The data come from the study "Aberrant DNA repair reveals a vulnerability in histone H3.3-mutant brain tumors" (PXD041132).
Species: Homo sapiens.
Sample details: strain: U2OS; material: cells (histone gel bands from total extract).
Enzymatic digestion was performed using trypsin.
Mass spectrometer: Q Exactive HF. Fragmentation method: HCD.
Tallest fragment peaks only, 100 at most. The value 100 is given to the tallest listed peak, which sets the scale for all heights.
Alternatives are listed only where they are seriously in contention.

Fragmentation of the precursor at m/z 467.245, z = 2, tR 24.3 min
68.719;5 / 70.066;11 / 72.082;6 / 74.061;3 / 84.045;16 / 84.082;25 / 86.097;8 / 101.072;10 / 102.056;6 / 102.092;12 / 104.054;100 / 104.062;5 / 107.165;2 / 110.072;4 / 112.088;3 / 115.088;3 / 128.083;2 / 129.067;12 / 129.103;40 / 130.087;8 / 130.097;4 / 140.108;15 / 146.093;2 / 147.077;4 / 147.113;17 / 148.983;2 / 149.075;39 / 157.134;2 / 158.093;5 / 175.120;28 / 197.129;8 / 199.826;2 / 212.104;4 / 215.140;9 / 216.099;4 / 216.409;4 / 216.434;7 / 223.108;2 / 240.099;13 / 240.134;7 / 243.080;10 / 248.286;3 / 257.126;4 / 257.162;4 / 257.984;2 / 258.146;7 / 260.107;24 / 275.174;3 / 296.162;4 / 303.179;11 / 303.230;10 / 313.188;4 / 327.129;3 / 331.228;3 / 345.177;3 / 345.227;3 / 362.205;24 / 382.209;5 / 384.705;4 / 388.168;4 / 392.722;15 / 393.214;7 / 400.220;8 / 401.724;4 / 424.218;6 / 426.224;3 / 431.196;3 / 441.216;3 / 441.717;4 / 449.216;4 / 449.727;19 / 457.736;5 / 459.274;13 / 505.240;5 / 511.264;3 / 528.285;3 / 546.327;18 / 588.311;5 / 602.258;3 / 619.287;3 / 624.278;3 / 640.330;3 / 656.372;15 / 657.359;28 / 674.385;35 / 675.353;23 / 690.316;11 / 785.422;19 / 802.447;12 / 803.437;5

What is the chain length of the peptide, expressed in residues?
7 residues in total.

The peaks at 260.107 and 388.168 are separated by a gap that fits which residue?
Subtraction gives 128.061, which matches the residue mass of glutamine (Q) (128.059).

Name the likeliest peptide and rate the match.
  MQQK(+56.03)SQK [very likely, 90%]

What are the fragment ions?
84.045 [immonium Q-NH3]; 84.082 [immonium K-NH3]; 101.072 [immonium Q]; 104.054 [immonium M]; 129.103 [y1-H2O+]; 130.087 [y1-NH3+]; 147.113 [y1+]; 243.080 [b2-NH3+]; 257.162 [y2-H2O+]; 258.146 [y2-NH3+]; 260.107 [b2+]; 275.174 [y2+]; 345.177 [y3-NH3+]; 362.205 [y3+]; 382.209 [int(QK(+56.03)S-H2O)]; 388.168 [b3+]; 392.722 [y6-H2O++]; 393.214 [y6-NH3++]; 400.220 [int(QK(+56.03)S)]; 401.724 [y6++]; 546.327 [y4+]; 656.372 [y5-H2O+]; 657.359 [y5-NH3+]; 674.385 [y5+]; 785.422 [y6-NH3+]; 802.447 [y6+]

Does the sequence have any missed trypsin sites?
None were missed.